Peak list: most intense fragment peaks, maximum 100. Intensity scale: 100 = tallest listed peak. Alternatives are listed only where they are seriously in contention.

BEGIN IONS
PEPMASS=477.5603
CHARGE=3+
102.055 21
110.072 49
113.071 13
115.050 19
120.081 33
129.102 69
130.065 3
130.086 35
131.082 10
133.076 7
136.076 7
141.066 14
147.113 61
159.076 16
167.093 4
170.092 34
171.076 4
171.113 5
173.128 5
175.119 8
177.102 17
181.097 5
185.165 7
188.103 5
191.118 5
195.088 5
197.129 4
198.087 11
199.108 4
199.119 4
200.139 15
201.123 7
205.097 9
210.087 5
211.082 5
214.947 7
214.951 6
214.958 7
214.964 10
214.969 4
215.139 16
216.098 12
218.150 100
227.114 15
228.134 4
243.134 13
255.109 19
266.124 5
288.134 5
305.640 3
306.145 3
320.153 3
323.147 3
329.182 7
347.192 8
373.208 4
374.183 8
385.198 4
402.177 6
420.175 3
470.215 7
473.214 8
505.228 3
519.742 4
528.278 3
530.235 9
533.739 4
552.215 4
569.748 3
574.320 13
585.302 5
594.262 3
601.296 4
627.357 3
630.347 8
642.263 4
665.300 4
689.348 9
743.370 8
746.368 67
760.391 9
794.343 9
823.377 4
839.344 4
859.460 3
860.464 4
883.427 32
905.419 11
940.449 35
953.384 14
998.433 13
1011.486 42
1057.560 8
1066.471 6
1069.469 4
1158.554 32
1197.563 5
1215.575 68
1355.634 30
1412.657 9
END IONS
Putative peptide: GGTGFAGHGDNLEAK
Confidence: confident, 99%
Modifications: none
Formula: C60H91N19O22
Calculated monoisotopic mass: 1429.6586 Da
Mass error: +0.3 ppm
Bonds covered: 12 of 14
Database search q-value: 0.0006
Observed mass: 1429.659 Da
Interpreted peaks: 102.06 [immonium E], 110.07 [immonium H], 115.05 [b2], 120.08 [immonium F], 129.10 [y1-H2O], 130.09 [y1-NH3], 131.08 [int GT-CO], 141.07 [int GT-H2O], 147.11 [y1], 159.08 [int GT], 167.09 [int GH-CO], 177.10 [int GF-CO], 188.10 [a3], 195.09 [int GH], 198.09 [b3-H2O], 200.14 [y2-H2O], 201.12 [y2-NH3], 205.10 [int GF], 215.14 [int LE-CO], 216.10 [b3], 218.15 [y2], 228.13 [int NL], 243.13 [int LE], 255.11 [b4-H2O], 266.12 [int AGH], 288.13 [int TGF-H2O], 306.15 [int TGF], 323.15 [int AGHG], 329.18 [y3-H2O], 347.19 [y3], 402.18 [b5-H2O], 420.18 [b10-H2O 2+], 473.21 [b6-H2O], 530.24 [b7-H2O], 533.74 [b12-H2O 2+], 574.32 [y5], 689.35 [y6], 746.37 [y7], 839.34 [b10-H2O], 883.43 [y8], 940.45 [y9], 953.38 [b11-H2O], 1011.49 [y10], 1066.47 [b12-H2O], 1158.55 [y11], 1197.56 [y12-H2O], 1215.58 [y12], 1355.63 [y14-H2O]

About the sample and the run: The specimen is from Nicotiana benthamiana. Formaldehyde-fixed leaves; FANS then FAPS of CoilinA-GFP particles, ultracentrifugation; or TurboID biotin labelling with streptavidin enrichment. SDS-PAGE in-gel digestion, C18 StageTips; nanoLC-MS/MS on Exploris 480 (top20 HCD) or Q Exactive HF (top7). Conditions of this sample: material: leaf; extract: streptavidin-enriched biotinylated proteins; treatment: biotin labelling; method: Q Exactive HF, top7; pooled peak list. Protease used: trypsin. Peaks come from MaxQuant's processed lists, in which most multiply charged fragments are given as 1+.